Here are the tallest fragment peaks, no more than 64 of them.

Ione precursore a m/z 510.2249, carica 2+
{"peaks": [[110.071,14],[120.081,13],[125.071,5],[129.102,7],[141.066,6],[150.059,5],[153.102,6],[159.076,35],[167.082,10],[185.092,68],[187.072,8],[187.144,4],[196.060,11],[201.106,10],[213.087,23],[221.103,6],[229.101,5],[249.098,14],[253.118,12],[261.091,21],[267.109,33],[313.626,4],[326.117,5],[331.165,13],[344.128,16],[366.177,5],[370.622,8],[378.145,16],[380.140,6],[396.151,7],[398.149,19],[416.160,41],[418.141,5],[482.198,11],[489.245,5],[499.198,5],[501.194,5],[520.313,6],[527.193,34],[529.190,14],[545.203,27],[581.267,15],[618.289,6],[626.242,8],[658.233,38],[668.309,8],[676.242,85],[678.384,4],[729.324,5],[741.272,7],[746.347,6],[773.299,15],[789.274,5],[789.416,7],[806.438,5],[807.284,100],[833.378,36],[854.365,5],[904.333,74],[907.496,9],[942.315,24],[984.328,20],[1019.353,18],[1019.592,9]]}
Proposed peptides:
1) DASQEHVSF [0.90]
Modified residues: none | Molecular formula: C43H62N12O17 | Error: -0.3 ppm | Share of listed intensity explained: 14% | Bond coverage: 6 of 8 | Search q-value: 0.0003 | Protein: T-cell surface glycoprotein CD1c (CD1C, P29017) | Species: Homo sapiens
Fragment matches:
y2+: 253.118
y4+: 489.245
y5+: 618.289
y6+: 746.347
y7+: 833.378
b2+: 187.072
b8+: 854.365
y6-NH3+: 729.324
a2+: 159.076
Imm-H: 110.071
Imm-F: 120.081
Probably co-isolated: DPMMEHEM, charge 2, m/z 510.19; its peaks: y1+ 150.059, b2+ 213.087, b3+ 344.128, y3+ 416.160, y4+ 545.203, y5+ 676.242, b6+ 741.272, y6+ 807.284, y7+ 904.333

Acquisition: Species sampled: Homo sapiens. Experimental condition: material: primary tumor tissue (large intestine); clinical group: colorectal adenocarcinoma; extract: HLA class I peptides (W6/32 immunoprecipitation). Undigested sample; no protease applied. Acquisition was done on Orbitrap Ascend.